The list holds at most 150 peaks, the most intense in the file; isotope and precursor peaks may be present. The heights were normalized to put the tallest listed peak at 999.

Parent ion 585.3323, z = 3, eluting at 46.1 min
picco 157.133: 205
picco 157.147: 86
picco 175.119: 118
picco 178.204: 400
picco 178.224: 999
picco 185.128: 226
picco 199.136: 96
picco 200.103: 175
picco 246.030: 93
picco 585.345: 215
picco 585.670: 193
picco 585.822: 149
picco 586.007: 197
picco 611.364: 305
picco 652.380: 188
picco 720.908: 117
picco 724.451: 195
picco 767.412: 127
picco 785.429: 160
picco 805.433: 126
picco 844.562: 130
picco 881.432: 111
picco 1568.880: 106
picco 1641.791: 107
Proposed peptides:
- ALEHLHSK[+114.0429]LSVIHR (confidence 0.90)
PTMs: a diglycine remnant of ubiquitin on K8; Elemental formula: C77H128N26O21; Error: +0.2 ppm; Matched intensity: 31%; Bond coverage: 6 of 13; Observed mass: 1752.975 Da; Order not shown by the fragments: A1-L2, L5-K8, S10-H13
Matched peaks: 175.119: y1 | 611.364: y5 | 724.451: y6 | 652.380: y10^2 | 720.908: y11^2 | 785.429: y12^2 | 185.128: b2 | 157.133: a2

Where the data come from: Taxonomy: Homo sapiens. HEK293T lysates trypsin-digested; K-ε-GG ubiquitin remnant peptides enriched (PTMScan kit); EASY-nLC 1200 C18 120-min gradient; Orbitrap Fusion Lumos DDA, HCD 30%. Conditions of this sample: strain: HEK293T; material: cells; genotype: mysterin ATPase mutant (K2426A/K2775A) overexpression; extract: K-ε-GG ubiquitin remnant peptide enrichment. The digest was prepared with trypsin. Spectra were acquired by HCD fragmentation; the instrument was Orbitrap Fusion Lumos.